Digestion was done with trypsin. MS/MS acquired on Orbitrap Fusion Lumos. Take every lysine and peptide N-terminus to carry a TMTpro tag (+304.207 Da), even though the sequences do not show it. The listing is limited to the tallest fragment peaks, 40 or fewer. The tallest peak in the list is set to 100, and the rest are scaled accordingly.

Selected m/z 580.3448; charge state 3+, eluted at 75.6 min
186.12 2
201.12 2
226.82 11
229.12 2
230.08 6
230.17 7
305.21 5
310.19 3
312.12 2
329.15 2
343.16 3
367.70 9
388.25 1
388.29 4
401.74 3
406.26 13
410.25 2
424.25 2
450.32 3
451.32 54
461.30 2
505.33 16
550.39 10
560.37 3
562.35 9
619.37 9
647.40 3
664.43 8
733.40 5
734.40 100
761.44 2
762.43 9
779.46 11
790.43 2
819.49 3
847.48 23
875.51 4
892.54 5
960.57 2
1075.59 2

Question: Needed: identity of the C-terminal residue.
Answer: Lysine, i.e. K.

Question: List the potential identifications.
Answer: TVNDILDNVK, probability 0.99

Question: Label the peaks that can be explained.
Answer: 734.40 -> b4, 451.32 -> y1, 847.48 -> b5, 505.33 -> b2, 406.26 -> b1, 779.46 -> y4, 550.39 -> y2, 762.43 -> y4-NH3, 619.37 -> b3, 664.43 -> y3, 230.08 -> int. ND, 892.54 -> y5, 305.21 -> cleaved tag, 875.51 -> y5-NH3, 343.16 -> int. NDI, 647.40 -> y3-NH3, 819.49 -> a5, 229.12 -> int. DI, 329.15 -> int. VND, 960.57 -> b6, 1075.59 -> b7, 201.12 -> int. DI-CO, 761.44 -> y4-H2O